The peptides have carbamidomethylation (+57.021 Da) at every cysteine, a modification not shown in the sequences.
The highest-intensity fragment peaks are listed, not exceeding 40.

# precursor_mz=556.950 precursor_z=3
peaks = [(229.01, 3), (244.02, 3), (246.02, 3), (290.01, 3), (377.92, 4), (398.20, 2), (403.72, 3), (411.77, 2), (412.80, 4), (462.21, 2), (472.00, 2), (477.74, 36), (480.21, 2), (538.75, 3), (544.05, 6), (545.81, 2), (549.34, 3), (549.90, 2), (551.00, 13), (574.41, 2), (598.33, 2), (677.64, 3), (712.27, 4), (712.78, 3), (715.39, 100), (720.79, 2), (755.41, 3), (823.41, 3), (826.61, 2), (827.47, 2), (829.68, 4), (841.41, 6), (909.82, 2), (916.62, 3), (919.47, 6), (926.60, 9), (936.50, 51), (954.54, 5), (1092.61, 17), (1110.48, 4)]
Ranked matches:
* IDKDPNASIPQEDVK [99%]
Intensity explained: 62%
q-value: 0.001
Neutral mass: 1667.828 Da
Stretches of unproven order: I1-A7, P10-K15
Labelled peaks: y6 at 715.39, b9-H2O at 936.50, b9++ at 477.74, b8 at 841.41, b9 at 954.54, b7++ at 377.92, b8-H2O at 823.41

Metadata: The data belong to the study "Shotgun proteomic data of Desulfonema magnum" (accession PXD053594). In terms of species, the sample is from Desulfonema magnum str. Montpellier. The study asks how the sulfate-reducing Desulfobacteraceae family achieves its broad substrate range, using proteogenomics of six representative species grown on many substrates. This dataset holds shotgun proteomes of Desulfonema magnum cells grown with different single organic substrates (aliphatic acids and aromatic compounds), one run per substrate here. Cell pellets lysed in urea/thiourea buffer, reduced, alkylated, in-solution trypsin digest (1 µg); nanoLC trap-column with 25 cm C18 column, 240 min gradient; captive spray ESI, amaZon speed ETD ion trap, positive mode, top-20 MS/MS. Experimental condition: material: cells; medium: succinate; extract: whole-cell lysate, in-solution tryptic digest (shotgun). Protease for the digest: trypsin. MS/MS acquired on Bruker Daltonics amaZon series. Fragment masses are of low resolution, good to about 0.5 m/z.